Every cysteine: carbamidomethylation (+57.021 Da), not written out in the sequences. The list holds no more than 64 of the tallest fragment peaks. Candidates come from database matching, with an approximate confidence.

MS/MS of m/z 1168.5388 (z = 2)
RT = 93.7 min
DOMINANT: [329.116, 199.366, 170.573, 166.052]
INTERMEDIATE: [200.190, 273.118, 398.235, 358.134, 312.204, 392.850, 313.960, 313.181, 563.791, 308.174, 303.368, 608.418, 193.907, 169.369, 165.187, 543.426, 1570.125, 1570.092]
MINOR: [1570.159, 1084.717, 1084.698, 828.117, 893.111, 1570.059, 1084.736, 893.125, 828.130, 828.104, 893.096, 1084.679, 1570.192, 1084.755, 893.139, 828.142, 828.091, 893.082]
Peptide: NDQLQALFTESEFVNSALYM[Oxidation], probability 0.60
Measured neutral mass: 2335.063 Da
Assigned peaks: 166.052 y1, 273.118 int(NSA), 329.116 y2, 358.134 b3

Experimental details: Taxonomy: Schistosoma mansoni. The sample: material: esophageal fragment of adult worm; time: adult, 45 days after mouse infection. Proteins were digested with trypsin. Note that the instrument was Q Exactive HF.